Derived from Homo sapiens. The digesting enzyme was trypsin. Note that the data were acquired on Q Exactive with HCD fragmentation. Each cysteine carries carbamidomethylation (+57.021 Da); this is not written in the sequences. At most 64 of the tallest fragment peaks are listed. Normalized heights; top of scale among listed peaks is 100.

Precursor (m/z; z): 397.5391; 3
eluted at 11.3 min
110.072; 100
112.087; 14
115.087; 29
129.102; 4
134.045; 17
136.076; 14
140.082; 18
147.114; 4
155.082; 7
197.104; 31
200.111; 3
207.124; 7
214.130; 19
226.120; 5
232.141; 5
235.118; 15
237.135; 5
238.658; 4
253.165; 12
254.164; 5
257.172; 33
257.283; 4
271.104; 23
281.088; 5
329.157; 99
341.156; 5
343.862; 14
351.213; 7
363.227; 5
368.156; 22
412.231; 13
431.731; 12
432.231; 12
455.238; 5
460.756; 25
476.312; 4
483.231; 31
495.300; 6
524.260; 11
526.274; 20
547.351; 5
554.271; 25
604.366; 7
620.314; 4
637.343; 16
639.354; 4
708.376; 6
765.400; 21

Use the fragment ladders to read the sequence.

The precursor's neutral mass is 1189.595 Da, given m/z 397.5391 and charge 3+.

From a start of water plus a proton (19.018), the y ions read from the C-terminal end:
y1 134.045: +115.027 = D
y2 271.104: +137.059 = H
y3 368.156: +97.052 = P
y4 524.260: +156.104 = R
y5 637.343: +113.083 = L/I
y6 708.376: +71.033 = A
y7 765.400: +57.024 = G
Between the last y ion and the whole peptide (MH+): 425.20 = unidentified residues

b series from the N-terminal end, starting value H+ (1.007):
b2 214.130: +213.123 = a gap consistent with G + R, or N + V
b3 329.157: +115.027 = D
b5 483.231: +154.074 = a gap consistent with G + P
b6 554.271: +71.040 = A

Joining the ladders at b 329.157 and y 765.400: 97.05 = P

Partial sequence: [213.123 Da]DPGALRPHD. L = Leu or Ile.

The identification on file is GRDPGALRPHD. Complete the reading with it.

213.123: GR, 213.123 by calculation
Whole peptide: calculated 1189.595 Da, measured 1189.595.

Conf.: 0.99
What each peak is:
  110.072 Imm-H
  329.157 b3
  483.231 b5
  197.104 b2-NH3
  554.271 b6
  460.756 b9 2+
  271.104 y2
  368.156 y3
  765.400 y7
  526.274 a6
  214.130 b2
  134.045 y1
  637.343 y5
  235.118 int. PH
  112.087 Imm-R-NH3
  412.231 b8 2+
  432.231 y8 2+ iso1
  431.731 y8 2+
  524.260 y4
  207.124 int. PH-CO
  155.082 int. PG
  708.376 y6
  495.300 int. PGALR
  455.238 a5
  226.120 int. PGA
  620.314 y5-NH3